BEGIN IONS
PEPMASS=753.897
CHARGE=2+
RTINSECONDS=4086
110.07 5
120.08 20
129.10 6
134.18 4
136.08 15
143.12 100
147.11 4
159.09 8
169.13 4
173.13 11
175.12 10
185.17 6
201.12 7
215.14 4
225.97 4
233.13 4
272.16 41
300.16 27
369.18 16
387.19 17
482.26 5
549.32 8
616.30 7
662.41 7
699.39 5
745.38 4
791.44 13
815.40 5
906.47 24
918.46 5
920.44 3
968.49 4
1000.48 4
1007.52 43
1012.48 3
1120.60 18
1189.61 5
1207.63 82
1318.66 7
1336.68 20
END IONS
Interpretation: (+57.02)-LESLTDEINFLR
Match confidence: 75%
Runners-up: none of these (confidence 25%)
Precursor neutral mass: 1505.779 Da
Peak annotations:
* 175.12 = y1
* 549.32 = y4
* 791.44 = y6
* 906.47 = y7
* 1007.52 = y8
* 1120.60 = y9
* 1207.63 = y10
* 1336.68 = y11
* 300.16 = b2
* 387.19 = b3
* 1189.61 = y10-H2O
* 1318.66 = y11-H2O
* 369.18 = b3-H2O
* 482.26 = b4-H2O
* 143.12 = a1
* 272.16 = a2
* 745.38 = precursor-NH3++
* 173.13 = internal SL-CO
* 201.12 = internal SL
* 215.14 = internal LT
* 120.08 = imm(F)

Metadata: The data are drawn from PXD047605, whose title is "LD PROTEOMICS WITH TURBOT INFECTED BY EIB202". Sample organism: Scophthalmus maximus. The digest was prepared with trypsin. Run on Q Exactive HF, fragmented with HCD.